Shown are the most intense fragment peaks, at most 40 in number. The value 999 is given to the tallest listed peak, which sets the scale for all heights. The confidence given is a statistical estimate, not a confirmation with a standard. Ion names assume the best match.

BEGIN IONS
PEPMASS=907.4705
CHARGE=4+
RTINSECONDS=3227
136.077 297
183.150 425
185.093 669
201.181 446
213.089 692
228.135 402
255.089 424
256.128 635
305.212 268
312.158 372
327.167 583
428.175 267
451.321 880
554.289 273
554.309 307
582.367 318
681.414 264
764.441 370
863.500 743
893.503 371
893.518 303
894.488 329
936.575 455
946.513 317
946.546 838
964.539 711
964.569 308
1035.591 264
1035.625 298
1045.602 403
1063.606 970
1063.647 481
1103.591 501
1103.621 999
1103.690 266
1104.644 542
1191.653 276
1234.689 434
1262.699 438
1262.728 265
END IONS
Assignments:
b2: 185.093
internal-PD: 213.089
a3: 228.135
b3: 256.128
cleaved tag: 305.212
internal-PDV: 312.158
b4: 327.167
y1: 451.321
b6: 554.309
y2: 582.367
y3: 681.414
b8: 764.441
b9: 863.500
y5: 893.503
b10-H2O: 946.546
b10: 964.569
b11-H2O: 1045.602
b11: 1063.606
b13: 1262.728
What it could be:
  [Acetyl]-AAAAARPIVTVQALEGDMATDSAATVPLPDVMK[iTRAQ8plex], probability 90%
Mods: acetylation on the N-terminus and an iTRAQ 8-plex tag on K33; Formula: C150[13C]7H264N41[15N]O51S2; Monoisotopic mass: 3625.9002 Da; Precursor error: -13.0 ppm; Intensity explained: 52%; Backbone bonds with an ion: 13 of 32; Observed mass: 3625.853 Da; Order taken from the database: A1-A2, A5-R6, P7-I8, Q12-A13, L14-L28, P29-D30

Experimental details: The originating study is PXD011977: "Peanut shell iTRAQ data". The analysed material came from Arachis hypogaea. Conditions of this sample: run type: fraction series; material: shell; extract: high-pH reversed-phase peptide fraction; itraq channels: mixed treatment conditions. Proteins were digested with trypsin. The mass spectrometer used for acquisition was TripleTOF 5600.